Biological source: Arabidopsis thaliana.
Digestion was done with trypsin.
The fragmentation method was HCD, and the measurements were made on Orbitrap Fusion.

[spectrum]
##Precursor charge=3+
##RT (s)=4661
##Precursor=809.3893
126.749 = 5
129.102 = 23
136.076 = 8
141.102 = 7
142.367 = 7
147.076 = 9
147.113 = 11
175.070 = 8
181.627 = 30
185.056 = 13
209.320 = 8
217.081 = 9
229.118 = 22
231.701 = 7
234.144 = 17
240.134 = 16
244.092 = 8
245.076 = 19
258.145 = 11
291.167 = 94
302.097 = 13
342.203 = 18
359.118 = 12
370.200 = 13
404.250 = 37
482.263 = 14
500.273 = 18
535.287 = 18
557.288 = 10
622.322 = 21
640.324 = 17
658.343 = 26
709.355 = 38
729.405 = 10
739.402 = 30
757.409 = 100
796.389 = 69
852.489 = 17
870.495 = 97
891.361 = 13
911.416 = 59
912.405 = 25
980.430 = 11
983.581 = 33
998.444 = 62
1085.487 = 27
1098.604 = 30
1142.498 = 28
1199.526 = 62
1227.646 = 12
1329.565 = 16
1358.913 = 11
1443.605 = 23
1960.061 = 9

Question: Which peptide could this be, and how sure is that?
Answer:
1) KEELGTVILDEGGSSDSSSMIGSK [high]

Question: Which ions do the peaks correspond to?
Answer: b7 757.41, b8 870.50, y3 291.17, y8 796.39, y13 1199.53, y10 998.44, y9 911.42, y7 709.36, y4 404.25, b9 983.58, b10 1098.60, b7-18 739.40, y12 1142.50, y11 1085.49, b6 658.34, y15 1443.61, y1-18 129.10, internal LD 229.12, y6 622.32, internal DE 245.08, internal ILD 342.20, b4 500.27, y5 535.29, b8-18 852.49, b6-18 640.32, y2 234.14, b2-18 240.13, b4-18 482.26, internal DEG 302.10, b7-18(2+) 370.20, internal DEGG 359.12, b11 1227.65, y1 147.11, b2 258.15, y10-18 980.43, b5 557.29, internal SS-28 147.08, internal DE-28 217.08, internal EGG 244.09, internal SS 175.07

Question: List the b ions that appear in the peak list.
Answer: b2, b4, b5, b6, b7, b8, b9, b10 and b11.